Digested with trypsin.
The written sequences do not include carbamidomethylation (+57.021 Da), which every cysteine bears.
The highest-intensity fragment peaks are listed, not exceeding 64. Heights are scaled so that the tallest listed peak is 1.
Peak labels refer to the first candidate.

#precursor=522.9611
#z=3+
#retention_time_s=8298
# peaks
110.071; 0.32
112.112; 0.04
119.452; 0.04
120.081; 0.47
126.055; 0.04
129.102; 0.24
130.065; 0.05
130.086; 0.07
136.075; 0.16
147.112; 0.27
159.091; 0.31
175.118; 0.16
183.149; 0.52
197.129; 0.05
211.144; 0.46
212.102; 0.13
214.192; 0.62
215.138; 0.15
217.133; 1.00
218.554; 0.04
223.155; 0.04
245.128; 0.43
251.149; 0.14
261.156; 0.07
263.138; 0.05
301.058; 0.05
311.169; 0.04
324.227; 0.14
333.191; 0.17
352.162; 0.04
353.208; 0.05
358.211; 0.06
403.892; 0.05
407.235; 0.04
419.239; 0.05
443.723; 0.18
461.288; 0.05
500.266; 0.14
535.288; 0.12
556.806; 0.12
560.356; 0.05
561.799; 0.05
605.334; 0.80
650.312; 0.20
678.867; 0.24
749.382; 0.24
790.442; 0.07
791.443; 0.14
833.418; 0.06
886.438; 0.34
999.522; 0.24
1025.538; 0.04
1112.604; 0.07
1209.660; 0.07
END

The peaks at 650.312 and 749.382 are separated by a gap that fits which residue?
That is a gap of 99.070, so it matches valine (V) (residue mass 99.068).

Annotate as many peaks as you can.
147.112 → y1
333.191 → y2
535.288 → y4
650.312 → y5
749.382 → y6
886.438 → y7
443.723 → y7^2
999.522 → y8
500.266 → y8^2
1112.604 → y9
556.806 → y9^2
1209.660 → y10
605.334 → y10^2
403.892 → y10^3
678.867 → y11^2
211.144 → b2
358.211 → b3
129.102 → y1-H2O
130.086 → y1-NH3
183.149 → a2
217.133 → PF-CO internal
223.155 → LH-CO internal
245.128 → PF internal
251.149 → LH internal
324.227 → PLL internal
352.162 → HVD internal
461.288 → PLLH internal
560.356 → PLLHV internal
110.071 → immonium H
120.081 → immonium F
159.091 → immonium W

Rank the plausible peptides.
{"LPFPLLHVDTTWK": 0.99}